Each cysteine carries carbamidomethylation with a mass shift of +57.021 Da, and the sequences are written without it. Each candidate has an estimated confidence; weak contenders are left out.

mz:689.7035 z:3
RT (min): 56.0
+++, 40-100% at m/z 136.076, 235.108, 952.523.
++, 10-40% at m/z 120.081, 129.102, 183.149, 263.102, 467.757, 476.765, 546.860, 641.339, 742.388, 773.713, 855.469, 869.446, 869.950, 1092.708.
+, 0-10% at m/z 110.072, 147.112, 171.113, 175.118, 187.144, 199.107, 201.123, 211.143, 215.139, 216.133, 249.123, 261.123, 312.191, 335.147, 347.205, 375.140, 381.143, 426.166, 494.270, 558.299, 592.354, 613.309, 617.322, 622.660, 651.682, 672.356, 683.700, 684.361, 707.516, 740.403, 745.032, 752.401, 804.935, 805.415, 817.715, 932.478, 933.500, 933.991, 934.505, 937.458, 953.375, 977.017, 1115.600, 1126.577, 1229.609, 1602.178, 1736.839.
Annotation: immonium H at 110.072, b_2-H2O^2 at 120.081, immonium Y at 136.076, y_1 at 175.118, int PL-CO at 183.149, int LT-CO at 187.144, int PL at 211.143, int LT at 215.139, int DF-CO at 235.108, int TF at 249.123, int YP at 261.123, int DF at 263.102, int PLT at 312.191, y_3 at 347.205, int DFY at 426.166, y_8^2 at 476.765, y_4 at 494.270, y_9^2 at 558.299, y_5 at 641.339, precursor-H2O^3 at 683.700, y_6 at 742.388, y_7 at 855.469, y_8 at 952.523, y_9 at 1115.600
Leading candidate: KQPAHKDFYPLTFFTAR
Match confidence: good
PTMs: none; Formula: C99H143N25O24; Cleavages seen: 8 of 16; Protein match: Probable helicase with zinc finger domain (HELZ, P42694); Position in protein: 890-906; Organism: Homo sapiens; Neutral mass: 2066.089 Da

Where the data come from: The sample analysed here came from Homo sapiens. The fragments were produced by HCD.